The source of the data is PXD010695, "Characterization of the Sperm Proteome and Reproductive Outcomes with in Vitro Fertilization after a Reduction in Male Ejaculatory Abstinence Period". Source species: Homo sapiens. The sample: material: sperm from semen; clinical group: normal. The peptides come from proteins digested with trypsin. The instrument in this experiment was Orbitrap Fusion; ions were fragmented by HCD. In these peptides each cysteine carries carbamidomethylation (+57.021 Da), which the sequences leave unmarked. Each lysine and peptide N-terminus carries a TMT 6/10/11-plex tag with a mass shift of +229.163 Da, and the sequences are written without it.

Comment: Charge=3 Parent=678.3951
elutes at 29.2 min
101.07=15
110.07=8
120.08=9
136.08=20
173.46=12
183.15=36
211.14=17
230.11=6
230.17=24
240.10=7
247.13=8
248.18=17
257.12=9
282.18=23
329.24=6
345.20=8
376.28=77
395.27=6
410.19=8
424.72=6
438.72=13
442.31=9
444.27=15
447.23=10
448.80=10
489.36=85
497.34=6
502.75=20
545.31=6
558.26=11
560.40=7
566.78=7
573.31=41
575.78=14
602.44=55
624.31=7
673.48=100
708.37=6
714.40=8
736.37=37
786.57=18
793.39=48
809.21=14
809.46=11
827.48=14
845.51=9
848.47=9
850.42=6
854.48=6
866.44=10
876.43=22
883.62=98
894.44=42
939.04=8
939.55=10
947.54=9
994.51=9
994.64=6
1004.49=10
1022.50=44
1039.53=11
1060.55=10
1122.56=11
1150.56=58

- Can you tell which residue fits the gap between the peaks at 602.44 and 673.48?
  The separation is 71.04, consistent with alanine (A) at residue mass 71.04.

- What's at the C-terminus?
  Residue: lysine (K).

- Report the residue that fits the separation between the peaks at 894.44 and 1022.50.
  Gap of 128.06 observed, consistent with residue mass 128.06 for glutamine (Q).

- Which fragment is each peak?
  [(101.07, "immonium Q"), (136.08, "immonium Y"), (183.15, "internal PI-CO"), (211.14, "internal PI"), (230.11, "internal TQ"), (230.17, "intact tag"), (257.12, "internal QQ"), (282.18, "internal PIA"), (329.24, "b1"), (376.28, "y1"), (395.27, "internal PIAL"), (442.31, "y6 2+"), (444.27, "b2"), (489.36, "y2"), (545.31, "a3"), (573.31, "b3"), (602.44, "y3"), (673.48, "y4"), (708.37, "a4"), (736.37, "b4"), (786.57, "y5"), (793.39, "b5"), (866.44, "a6"), (876.43, "b6-H2O"), (883.62, "y6"), (894.44, "b6"), (994.51, "a7"), (994.64, "y7-NH3"), (1004.49, "b7-H2O"), (1022.50, "b7"), (1122.56, "a8"), (1150.56, "b8")]

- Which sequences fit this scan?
  #1 VDEYGTQQPIALLK 0.99

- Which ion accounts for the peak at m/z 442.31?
  m/z 442.31 = y6 2+; the last 6 residues (PIALLK), charge 2+.

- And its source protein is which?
  Dynein axonemal heavy chain 10 (DNAH10, Q8IVF4), residues 2529 to 2542.

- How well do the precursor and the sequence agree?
  The mass error is +1.2 ppm, as the calculated m/z is 678.3943.

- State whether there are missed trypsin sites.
  Zero missed sites.